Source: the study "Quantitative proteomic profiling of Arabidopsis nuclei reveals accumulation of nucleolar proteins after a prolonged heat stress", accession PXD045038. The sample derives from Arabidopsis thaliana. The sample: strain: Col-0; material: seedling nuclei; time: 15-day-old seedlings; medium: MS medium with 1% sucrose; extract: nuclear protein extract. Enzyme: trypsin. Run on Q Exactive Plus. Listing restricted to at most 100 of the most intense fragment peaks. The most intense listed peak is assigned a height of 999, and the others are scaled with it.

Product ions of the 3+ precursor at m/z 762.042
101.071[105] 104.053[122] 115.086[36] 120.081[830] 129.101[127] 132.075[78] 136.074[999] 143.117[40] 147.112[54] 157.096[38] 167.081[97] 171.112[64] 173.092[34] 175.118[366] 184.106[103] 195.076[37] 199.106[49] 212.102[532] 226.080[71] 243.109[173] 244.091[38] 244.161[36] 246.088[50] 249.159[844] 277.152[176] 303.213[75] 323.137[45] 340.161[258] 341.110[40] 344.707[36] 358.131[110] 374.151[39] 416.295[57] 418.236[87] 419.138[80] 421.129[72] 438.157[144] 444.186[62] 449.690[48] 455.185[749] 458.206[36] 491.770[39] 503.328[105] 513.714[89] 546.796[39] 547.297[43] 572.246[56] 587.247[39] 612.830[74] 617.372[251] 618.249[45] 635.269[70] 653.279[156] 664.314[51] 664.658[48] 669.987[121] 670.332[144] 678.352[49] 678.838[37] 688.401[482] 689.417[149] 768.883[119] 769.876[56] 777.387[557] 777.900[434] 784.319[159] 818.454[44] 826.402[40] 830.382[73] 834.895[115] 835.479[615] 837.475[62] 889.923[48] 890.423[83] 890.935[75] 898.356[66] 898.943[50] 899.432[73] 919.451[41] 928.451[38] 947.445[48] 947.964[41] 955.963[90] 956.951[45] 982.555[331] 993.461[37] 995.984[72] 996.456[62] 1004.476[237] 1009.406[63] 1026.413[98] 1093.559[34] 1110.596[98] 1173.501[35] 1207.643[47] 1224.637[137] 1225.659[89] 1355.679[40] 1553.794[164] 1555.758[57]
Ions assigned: y1 175.12 | y2 303.21 | y3 416.30 | y4 503.33 | y5 617.37 | y6 688.40 | y6++ 344.71 | y7 835.48 | y7++ 418.24 | y8 982.56 | y8++ 491.77 | y9 1110.60 | y10 1224.64 | y10++ 612.83 | y11 1355.68 | y11++ 678.35 | y13 1553.79 | y13++ 777.39 | y14++ 834.90 | y15++ 898.94 | y16++ 955.96 | y17++ 1004.48 | y17+++ 669.99 | b2 277.15 | y7-NH3 818.45 | y9-NH3 1093.56 | y9-H2O++ 546.80 | y9-NH3++ 547.30 | y10-NH3 1207.64 | y13-NH3++ 768.88 | y14-NH3++ 826.40 | y15-H2O++ 889.92 | y15-NH3++ 890.42 | y16-NH3++ 947.45 | y17-NH3++ 995.98 | a2 249.16 | internal-PT-CO 171.11 | internal-PN-CO 184.11 | internal-PT 199.11 | internal-PN 212.10 | internal-NQ 243.11 | internal-QD 244.09 | internal-MN 246.09 | internal-PNQ 340.16 | internal-NQD 358.13 | internal-PTMN 444.19 | internal-PNQD 455.19 | internal-PTMNQ 572.25 | Imm-Q 101.07 | Imm-M 104.05 | Imm-F 120.08 | Imm-Y 136.07
Likeliest peptide: LYPNQDPTMNQFFANSLKR [99%]
Formula: C102H154N28O30S; Share of listed intensity explained: 74%; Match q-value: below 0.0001; Order not shown by the fragments: L1-Y2, P7-T8